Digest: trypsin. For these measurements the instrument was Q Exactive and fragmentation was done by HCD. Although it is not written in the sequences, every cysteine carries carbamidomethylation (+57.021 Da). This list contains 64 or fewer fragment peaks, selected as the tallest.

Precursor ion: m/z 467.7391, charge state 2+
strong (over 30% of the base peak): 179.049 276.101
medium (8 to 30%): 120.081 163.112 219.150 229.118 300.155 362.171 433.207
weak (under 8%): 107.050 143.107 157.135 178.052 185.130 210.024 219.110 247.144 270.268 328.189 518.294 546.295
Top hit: FVDIAIPC (0.99)
Formula: C43H67N9O12S
Monoisotopic mass: 933.4630 Da
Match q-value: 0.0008
Peptide ends: one end was not made by the enzyme
Stretches of unproven order: F1-V2, I4-A5
Assigned peaks: {"120.08": "imm F", "157.14": "IA-CO internal", "179.05": "y1", "185.13": "IA internal", "219.15": "a2", "229.12": "DI internal", "247.14": "b2", "276.10": "y2", "300.16": "DIA internal", "328.19": "VDI internal", "362.17": "b3", "518.29": "a5", "546.30": "b5"}